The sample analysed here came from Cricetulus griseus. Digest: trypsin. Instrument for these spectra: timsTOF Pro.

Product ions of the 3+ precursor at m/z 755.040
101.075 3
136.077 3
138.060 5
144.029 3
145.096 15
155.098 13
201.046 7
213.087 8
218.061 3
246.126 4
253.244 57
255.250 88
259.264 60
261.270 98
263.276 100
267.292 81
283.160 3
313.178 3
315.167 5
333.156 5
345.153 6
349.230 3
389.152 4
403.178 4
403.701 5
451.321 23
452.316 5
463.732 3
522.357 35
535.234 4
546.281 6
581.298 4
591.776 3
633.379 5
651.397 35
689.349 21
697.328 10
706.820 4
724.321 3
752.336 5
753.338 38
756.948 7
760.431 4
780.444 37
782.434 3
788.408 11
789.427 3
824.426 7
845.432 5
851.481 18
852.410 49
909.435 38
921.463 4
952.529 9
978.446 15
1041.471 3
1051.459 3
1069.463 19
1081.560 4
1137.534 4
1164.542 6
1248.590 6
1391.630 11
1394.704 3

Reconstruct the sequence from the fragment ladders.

With a charge of 3+, the precursor at m/z 755.040 amounts to 2262.098 Da as a neutral molecule.

y series, C-terminal end first, starting from the mass of water plus a proton (19.018):
y1 451.321: +432.303 = K(+304.21)
y2 522.357: +71.036 = A
y3 651.397: +129.040 = E
y4 780.444: +129.047 = E
y5 851.481: +71.037 = A
y6 952.529: +101.048 = T
MH+ exceeds the last y ion by 1310.58, corresponding to residues not identified by this step

Reading from the N-terminal end, the b series starts at a proton (1.007):
b2 581.298: +580.291 = a gap that could be E + M(+15.99), after taking off the terminal +304.21
b4 753.338: +172.040 = a gap that could be D + G
b5 852.410: +99.072 = V
b6 909.435: +57.025 = G
b7 1069.463: +160.028 = C(+57.02)

The complement of y 952.529 lies 242.12 from b 1069.463: a gap that could be E + L/I, or N + Q

What the steps support is <gap 580.291><gap 172.040>VGC(+57.02)<gap 242.12>TAEEAK(+304.21); they leave the rest open.

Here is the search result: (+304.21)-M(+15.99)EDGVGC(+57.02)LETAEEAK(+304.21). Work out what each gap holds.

580.291 Da is (+304.21)-M(+15.99)E, whose residues add up to 580.285.
172.040 Da is DG, whose residues add up to 172.048.
242.12 Da is LE, whose residues add up to 242.127.
The peptide's calculated mass is 2262.100 Da.

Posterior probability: 99%
Matched peaks:
y1: 451.32
y2: 522.36
b2: 581.30
y3: 651.40
b4: 753.34
y4: 780.44
b5-CH4SO: 788.41
b6-CH4SO: 845.43
y5: 851.48
b5: 852.41
b6: 909.44
y6: 952.53
a7: 1041.47
b7-H2O: 1051.46
b7: 1069.46
b8-H2O: 1164.54